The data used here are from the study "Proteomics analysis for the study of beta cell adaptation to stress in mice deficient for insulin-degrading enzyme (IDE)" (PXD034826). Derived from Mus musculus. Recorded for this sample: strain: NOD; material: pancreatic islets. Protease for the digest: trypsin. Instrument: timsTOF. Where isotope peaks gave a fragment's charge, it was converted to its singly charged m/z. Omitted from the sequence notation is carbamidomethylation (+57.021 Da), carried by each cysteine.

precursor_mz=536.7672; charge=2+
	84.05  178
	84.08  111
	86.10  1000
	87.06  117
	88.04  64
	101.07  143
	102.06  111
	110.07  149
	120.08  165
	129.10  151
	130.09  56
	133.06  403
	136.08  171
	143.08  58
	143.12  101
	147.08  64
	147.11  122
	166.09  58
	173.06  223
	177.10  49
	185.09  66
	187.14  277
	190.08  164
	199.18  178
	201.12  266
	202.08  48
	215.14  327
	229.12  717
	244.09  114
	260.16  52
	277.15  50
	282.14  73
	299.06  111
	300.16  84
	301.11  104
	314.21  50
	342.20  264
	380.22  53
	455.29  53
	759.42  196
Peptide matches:
1) VEIIANDQGN: 0.99
Mods: none | Molecular formula: C44H73N13O18 | Explained intensity: 59% | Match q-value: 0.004 | Specificity: one end was not made by the enzyme
Ions assigned: 84.05 = Imm-E-H2O, 86.10 = Imm-L/I, 87.06 = Imm-N, 88.04 = Imm-D, 101.07 = Imm-Q, 102.06 = Imm-E, 133.06 = y1, 173.06 = y2-NH3, 190.08 = y2, 201.12 = a2, 229.12 = b2, 244.09 = int. DQ, 301.11 = y3-NH3, 314.21 = a3, 342.20 = b3, 455.29 = b4